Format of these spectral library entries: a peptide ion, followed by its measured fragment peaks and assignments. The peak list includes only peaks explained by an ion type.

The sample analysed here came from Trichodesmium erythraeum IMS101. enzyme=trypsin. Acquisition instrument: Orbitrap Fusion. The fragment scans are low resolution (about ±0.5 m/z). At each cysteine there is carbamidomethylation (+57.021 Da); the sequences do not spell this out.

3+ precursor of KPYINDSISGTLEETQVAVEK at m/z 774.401
BEGIN PEAKS
136.2 1000 <imm. Y>
276.1 522 <y2>
446.2 609 <y4>
545.2 397 <y5>
673.3 359 <y6>
731.3 410 <b6>
818.3 428 <b7>
903.4 697 <y8>
904.4 402 <y8 iso1>
931.4 514 <b8>
1018.4 445 <b9>
1032.4 633 <y9>
1033.4 499 <y9 iso1>
1176.5 342 <b11>
END PEAKS
Conf.: near certain